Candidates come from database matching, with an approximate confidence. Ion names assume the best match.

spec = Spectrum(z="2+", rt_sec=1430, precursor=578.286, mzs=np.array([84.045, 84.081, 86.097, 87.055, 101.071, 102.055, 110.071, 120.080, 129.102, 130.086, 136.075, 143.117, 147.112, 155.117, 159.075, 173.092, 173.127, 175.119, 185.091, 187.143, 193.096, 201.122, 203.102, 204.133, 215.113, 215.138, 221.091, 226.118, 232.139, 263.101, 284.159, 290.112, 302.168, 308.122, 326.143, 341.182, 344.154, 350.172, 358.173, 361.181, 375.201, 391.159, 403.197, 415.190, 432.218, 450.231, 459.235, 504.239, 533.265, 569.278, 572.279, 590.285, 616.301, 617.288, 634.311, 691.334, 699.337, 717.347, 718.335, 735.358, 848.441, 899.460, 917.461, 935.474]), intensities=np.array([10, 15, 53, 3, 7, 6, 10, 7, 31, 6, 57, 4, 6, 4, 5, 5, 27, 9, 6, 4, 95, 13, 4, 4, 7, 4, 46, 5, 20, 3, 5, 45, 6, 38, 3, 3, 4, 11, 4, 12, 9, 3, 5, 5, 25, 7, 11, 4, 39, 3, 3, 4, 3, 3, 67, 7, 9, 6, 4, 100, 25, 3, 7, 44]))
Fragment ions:
imm L/I 86.10
imm Y 136.08
internal TA 173.09
internal SL-CO 173.13
y1+ 175.12
internal TT-H2O 185.09
internal LT-CO 187.14
a2+ 193.10
internal SL 201.12
internal TT 203.10
internal LT 215.14
b2+ 221.09
internal SLT-H2O 284.16
b3-H2O+ 290.11
internal SLT 302.17
b3+ 308.12
y2-NH3+ 344.15
y2+ 361.18
b4-H2O+ 403.20
y3-NH3+ 415.19
y3+ 432.22
y8-H2O++ 459.24
b5-H2O+ 504.24
y4+ 533.27
p-H2O++ 569.28
y5-H2O+ 616.30
y5-NH3+ 617.29
y5+ 634.31
y6-H2O+ 717.35
y6-NH3+ 718.34
y6+ 735.36
y7+ 848.44
y8-H2O+ 917.46
y8+ 935.47
Potential peptides:
1. GYSLTTTAE[Carbamidomethyl]R (0.35)
2. other (0.65)
Neutral mass: 1154.557 Da

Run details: The sample derives from Phaeodactylum tricornutum. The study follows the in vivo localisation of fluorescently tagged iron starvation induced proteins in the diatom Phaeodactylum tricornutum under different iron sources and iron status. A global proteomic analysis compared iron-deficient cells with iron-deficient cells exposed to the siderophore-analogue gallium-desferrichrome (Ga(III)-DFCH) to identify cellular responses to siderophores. Digestion of the proteins employed trypsin. These spectra were measured on Q Exactive Plus.